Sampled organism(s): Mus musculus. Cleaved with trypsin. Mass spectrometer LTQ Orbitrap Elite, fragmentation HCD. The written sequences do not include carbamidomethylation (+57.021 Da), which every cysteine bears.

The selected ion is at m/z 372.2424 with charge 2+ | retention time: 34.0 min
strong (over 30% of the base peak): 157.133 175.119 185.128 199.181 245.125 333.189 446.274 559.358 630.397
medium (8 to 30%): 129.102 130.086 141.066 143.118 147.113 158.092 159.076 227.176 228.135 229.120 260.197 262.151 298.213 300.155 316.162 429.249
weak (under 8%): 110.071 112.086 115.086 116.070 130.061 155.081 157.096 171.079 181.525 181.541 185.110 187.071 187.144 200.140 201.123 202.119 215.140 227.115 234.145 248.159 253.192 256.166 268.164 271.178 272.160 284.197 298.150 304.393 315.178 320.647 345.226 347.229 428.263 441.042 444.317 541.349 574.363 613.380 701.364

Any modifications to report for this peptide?
No, none to report.

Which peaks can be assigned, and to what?
  175.119 y1 +R
  262.151 y2 +S
  333.189 y3 +A
  446.274 y4 +L
  559.358 y5 +L
  630.397 y6 +A
  185.128 b2 +LA
  298.213 b3 +L
  158.092 y1-NH3
  245.125 y2-NH3
  315.178 y3-H2O
  316.162 y3-NH3
  428.263 y4-H2O
  429.249 y4-NH3
  541.349 y5-H2O
  271.178 y5-H2O++
  157.133 a2
  141.066 internal AS-H2O
  159.076 internal AS
  199.181 internal LL-CO
  227.176 internal LL
  272.160 internal LAS
  112.086 Imm-R-NH3

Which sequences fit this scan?
- LALLASR 0.99

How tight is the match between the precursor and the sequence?
Referenced to the computed m/z of 372.2423, the error is +0.2 ppm.